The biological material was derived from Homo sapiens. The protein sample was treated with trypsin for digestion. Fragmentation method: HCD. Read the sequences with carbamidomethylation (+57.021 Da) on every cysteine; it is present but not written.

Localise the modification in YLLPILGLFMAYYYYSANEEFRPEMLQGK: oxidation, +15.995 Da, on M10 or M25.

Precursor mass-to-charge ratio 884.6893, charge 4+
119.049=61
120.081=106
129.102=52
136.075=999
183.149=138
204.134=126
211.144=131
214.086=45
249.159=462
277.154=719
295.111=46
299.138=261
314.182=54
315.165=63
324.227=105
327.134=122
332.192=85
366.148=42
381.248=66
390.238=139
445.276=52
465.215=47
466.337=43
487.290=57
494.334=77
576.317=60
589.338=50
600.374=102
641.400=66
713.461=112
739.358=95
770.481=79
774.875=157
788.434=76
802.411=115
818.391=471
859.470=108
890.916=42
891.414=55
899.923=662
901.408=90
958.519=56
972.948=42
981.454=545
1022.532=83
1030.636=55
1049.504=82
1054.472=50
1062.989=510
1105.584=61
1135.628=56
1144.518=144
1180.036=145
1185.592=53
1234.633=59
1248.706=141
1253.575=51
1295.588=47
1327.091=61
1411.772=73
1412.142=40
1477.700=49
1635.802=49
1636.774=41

So it is M10: YLLPILGLFM(+15.99)AYYYYSANEEFRPEMLQGK. Fits M10, not M25: y15²⁺ at 899.923, y16²⁺ at 981.454 and y17²⁺ at 1062.989.

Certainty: secure, 99%
Fragment annotation:
136.075	Y immonium
277.154	b2
899.923	y15²⁺
981.454	y16²⁺
1062.989	y17²⁺
818.391	y14²⁺
249.159	a2
299.138	int(YY-CO)
774.875	y13²⁺
1180.036	y19²⁺
1144.518	y18²⁺
1248.706	b11
390.238	b3
183.149	int(LP-CO)
211.144	int(LP)
204.134	y2
327.134	int(YY)
802.411	y7
713.461	b6
120.081	F immonium
324.227	int(LLP)
600.374	b5
739.358	y12²⁺
332.192	y3
1049.504	y26³⁺
770.481	b7
494.334	int(PILGL)
1411.772	b12
381.248	int(PILG)
641.400	int(PILGLF)
315.165	y3-NH3
1327.091	y21²⁺
1105.584	y9
576.317	y5
1234.633	y10
487.290	b4
958.519	y8
891.414	y15-NH3²⁺
1030.636	b9
314.182	y3-H2O
129.102	y1-H2O
445.276	y4
1054.472	y17-NH3²⁺
1477.700	y12
465.215	int(GLFM(+15.99))
295.111	int(FM(+15.99))
972.948	y16-NH3²⁺
366.148	int(FM(+15.99)A)
890.916	y15-H2O²⁺
1412.142	y23²⁺